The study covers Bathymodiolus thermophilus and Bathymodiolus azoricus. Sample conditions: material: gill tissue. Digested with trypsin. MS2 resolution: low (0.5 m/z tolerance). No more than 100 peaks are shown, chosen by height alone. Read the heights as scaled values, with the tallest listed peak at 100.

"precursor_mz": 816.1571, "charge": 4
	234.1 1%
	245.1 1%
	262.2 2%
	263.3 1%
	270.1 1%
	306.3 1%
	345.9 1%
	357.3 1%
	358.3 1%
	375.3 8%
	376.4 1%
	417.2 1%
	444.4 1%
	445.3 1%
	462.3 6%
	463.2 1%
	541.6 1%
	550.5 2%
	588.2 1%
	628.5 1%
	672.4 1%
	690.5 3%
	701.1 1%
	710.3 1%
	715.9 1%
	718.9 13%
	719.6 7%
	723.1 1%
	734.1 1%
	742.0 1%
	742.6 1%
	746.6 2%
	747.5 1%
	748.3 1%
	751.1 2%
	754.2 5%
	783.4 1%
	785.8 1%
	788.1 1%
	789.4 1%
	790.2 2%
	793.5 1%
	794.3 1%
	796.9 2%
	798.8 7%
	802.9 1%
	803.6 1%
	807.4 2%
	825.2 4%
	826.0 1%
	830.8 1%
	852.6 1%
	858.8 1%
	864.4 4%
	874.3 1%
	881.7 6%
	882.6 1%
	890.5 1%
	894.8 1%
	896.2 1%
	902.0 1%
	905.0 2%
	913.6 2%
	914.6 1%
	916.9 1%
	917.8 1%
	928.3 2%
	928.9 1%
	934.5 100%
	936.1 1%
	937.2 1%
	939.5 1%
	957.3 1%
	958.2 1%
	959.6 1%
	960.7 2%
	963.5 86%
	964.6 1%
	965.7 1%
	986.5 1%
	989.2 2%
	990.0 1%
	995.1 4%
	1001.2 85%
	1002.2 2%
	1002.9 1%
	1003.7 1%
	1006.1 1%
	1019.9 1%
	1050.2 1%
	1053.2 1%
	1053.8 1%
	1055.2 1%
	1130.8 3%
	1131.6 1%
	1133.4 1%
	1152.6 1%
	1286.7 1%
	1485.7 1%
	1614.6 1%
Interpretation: NFLSPITTKPWGSAIPDFRNEAEPSAEMR
Chance of being right: 0.99
PTMs: none; Molecular formula: C145H221N39O45S; Theoretical neutral mass: 3260.5924 Da; Precursor error: +2.1 ppm; Matched intensity: 79%; Backbone bonds with an ion: 10 of 28; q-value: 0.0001; Protein: AprB (aprB, A8JZM2); Location: 81-109; Order taken from the database: N1-F2, P5-I6, P10-A14, P16-D17, F18-E23, P24-R29
What each peak is: 934.5 y(25)+++, 963.5 y(26)+++, 1001.2 y(27)+++, 718.9 y(12)++, 375.3 b(3), 462.3 b(4), 881.7 y(15)++, 754.2 y(20)+++, 825.2 y(14)++, 864.4 y(23)+++, 690.5 y(6), 1130.8 y(20)++, 751.1 b(14)++, 262.2 b(2), 796.9 y(21)+++, 807.4 b(15)++, 376.4 b(3) 13C, 463.2 b(4) 13C